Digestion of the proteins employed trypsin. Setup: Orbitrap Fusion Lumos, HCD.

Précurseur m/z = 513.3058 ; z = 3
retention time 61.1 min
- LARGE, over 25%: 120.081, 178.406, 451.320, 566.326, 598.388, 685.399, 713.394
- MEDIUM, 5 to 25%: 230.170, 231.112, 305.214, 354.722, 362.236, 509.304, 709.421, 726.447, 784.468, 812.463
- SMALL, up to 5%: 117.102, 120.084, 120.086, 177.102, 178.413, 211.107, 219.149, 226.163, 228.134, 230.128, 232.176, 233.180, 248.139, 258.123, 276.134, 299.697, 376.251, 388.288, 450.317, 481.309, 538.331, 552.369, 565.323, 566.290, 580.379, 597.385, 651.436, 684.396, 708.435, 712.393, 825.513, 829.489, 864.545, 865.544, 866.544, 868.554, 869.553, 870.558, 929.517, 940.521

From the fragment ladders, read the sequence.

Charge 3+ and m/z 513.3058 put the neutral mass of the precursor at 1536.896 Da.

y series, read from the C-terminus, beginning at water plus a proton (19.018):
y1 451.320: +432.302 = K(+304.21)
y2 598.388: +147.068 = F
y3 726.447: +128.059 = Q
y4 825.513: +99.066 = V
Final y -> MH+: 712.39 = residues left unassigned

The b-ion series, read from the N-terminus, with a start of 1.007 (one proton):
b1 362.236: +361.229 = G with the terminal +304.21
b2 509.304: +147.068 = F
b3 566.326: +57.022 = G
b4 713.394: +147.068 = F
b5 812.463: +99.069 = V
b6 940.521: +128.058 = Q
Remaining mass between the last b ion and MH+ - H2O: 579.37 = a mass that would fit F + K(+304.21)

(+304.21)-GFGFVQFK(+304.21) is the matched peptide, and its calculated mass is 1536.895 Da.

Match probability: 99%
Fragment annotation: 713.394 [b4]; 566.326 [b3]; 451.320 [y1]; 120.081 [imm. F]; 598.388 [y2]; 685.399 [a4]; 709.421 [y3-NH3]; 812.463 [b5]; 726.447 [y3]; 509.304 [b2]; 784.468 [a5]; 305.214 [cleaved tag]; 362.236 [b1]; 228.134 [int. VQ]; 940.521 [b6]; 299.697 [y2^2]; 481.309 [a2]; 708.435 [y3-H2O]; 248.139 [int. QF-CO]; 538.331 [a3]; 226.163 [y1^2]; 825.513 [y4]; 580.379 [y2-H2O]; 276.134 [int. QF]